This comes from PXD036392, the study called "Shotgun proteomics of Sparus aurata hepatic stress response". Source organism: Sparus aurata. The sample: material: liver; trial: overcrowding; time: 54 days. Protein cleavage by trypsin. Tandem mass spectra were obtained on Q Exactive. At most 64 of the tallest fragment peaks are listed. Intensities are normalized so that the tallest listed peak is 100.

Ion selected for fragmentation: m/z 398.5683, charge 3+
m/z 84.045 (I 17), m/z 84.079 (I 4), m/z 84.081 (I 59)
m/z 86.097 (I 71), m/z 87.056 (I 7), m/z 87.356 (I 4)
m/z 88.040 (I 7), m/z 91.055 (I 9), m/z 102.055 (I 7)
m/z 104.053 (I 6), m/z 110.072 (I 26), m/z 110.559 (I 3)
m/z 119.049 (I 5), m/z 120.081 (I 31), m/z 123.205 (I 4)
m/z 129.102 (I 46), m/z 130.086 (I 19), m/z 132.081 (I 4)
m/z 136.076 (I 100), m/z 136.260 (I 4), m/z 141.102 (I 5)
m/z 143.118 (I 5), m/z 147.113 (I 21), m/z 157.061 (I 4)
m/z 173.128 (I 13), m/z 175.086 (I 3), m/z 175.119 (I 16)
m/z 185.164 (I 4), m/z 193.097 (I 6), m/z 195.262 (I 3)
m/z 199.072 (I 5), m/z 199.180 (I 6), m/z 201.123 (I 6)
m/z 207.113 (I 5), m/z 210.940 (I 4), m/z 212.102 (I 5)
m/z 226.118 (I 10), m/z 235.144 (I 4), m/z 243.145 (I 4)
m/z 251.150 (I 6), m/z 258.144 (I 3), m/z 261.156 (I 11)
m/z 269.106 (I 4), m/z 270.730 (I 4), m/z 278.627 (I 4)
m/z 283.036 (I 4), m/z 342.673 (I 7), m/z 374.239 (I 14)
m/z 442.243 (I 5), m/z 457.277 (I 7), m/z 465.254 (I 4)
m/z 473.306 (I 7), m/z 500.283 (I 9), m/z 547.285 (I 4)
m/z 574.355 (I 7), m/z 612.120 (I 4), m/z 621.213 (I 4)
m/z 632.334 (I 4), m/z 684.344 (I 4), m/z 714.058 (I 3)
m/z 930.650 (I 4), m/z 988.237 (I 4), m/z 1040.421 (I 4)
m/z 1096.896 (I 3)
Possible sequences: {"KVATGYTVINK": 0.99}
Modified residues: none
Monoisotopic mass: 1192.6816 Da
Precursor error: +1.3 ppm
Matched intensity: 54%
Source protein: Homogentisate 1,2-dioxygenase (HGD, A0A671WHY1)
Residues: 233-243
Organism: Sparus aurata
Precursor neutral mass: 1192.683 Da
Fragment ions: {"Imm-Y": 136.076, "Imm-L/I": 86.097, "Imm-K-17": 84.081, "y(1)-18": 129.102, "y(1)": 147.113, "y(1)-17": 130.086, "y(3)": 374.239, "y(2)": 261.156, "y(4)": 473.306, "Imm-N": 87.056, "y(5)": 574.355, "b(5)": 457.277, "b(3)-18^2": 141.102, "y(2)-18": 243.145}